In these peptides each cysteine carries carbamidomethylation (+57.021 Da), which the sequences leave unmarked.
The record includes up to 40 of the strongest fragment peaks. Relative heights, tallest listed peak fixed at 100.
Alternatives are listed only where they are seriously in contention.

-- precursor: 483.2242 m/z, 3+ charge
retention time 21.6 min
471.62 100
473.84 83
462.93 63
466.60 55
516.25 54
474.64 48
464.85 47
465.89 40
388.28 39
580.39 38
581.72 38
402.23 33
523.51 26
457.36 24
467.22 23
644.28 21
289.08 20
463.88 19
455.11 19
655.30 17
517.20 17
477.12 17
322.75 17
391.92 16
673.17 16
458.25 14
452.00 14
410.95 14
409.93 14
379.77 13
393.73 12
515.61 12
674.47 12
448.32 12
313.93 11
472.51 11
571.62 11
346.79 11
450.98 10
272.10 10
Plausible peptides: {"EREEEMQNLNR": "tentative", "EREEEMQNINR": "tentative"}
These differ only by I and L, which have the same mass.
Neutral mass: 1446.651 Da
Fragment matches under the best match:
y2-NH3	272.10
y2	289.08
y5²⁺	322.75
y6²⁺	388.28
b6-H2O²⁺	393.73
y3	402.23
b7²⁺	466.60
y4	516.25
b9²⁺	580.39
y9²⁺	581.72
y5	644.28
b5	673.17

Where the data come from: Proteins were proteolysed with trypsin. The fragments were produced by CID. Fragment tolerance: 0.5 m/z.